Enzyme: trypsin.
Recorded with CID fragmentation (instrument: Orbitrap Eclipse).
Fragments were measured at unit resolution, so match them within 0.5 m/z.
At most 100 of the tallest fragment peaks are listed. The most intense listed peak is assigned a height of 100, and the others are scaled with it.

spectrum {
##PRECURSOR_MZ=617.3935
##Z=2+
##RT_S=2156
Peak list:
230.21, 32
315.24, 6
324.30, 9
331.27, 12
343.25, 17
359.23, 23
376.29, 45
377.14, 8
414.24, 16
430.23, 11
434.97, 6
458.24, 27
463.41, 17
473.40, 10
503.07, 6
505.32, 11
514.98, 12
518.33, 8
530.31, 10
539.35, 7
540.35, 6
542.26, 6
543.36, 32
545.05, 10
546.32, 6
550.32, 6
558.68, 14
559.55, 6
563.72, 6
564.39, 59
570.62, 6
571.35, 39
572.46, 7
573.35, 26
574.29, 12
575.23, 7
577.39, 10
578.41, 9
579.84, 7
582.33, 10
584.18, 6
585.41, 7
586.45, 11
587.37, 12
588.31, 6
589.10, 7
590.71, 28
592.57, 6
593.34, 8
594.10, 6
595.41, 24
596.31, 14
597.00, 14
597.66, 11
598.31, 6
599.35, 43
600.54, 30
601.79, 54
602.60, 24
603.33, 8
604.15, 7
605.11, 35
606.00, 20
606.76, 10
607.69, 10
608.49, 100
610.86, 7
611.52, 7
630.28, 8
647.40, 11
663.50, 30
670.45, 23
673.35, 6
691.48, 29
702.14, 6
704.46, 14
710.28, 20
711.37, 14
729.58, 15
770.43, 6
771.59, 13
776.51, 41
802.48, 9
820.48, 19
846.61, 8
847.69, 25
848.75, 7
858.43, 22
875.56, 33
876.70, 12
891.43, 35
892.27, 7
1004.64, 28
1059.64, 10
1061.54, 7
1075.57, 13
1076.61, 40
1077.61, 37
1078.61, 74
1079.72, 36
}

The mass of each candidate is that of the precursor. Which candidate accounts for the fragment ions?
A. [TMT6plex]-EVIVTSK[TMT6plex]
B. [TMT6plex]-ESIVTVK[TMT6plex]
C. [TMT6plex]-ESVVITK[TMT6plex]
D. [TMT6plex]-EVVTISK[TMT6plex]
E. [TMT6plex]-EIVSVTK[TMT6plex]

A
Series b and y, matched ions: 12 for A, 5 for B, 6 for C, 8 for D and 6 for E.

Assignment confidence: near certain, 98%
Fragment matches: 331.27 a1; 359.23 b1; 376.29 y1; 377.14 y1 M+1; 430.23 a2; 458.24 b2; 463.41 y2; 543.36 a3; 546.32 y3-H2O; 564.39 y3; 571.35 b3; 572.46 b3 M+1; 608.49 prec-H2O^2; 663.50 y4; 670.45 b4; 771.59 b5; 776.51 y5; 858.43 b6; 875.56 y6; 876.70 y6 M+1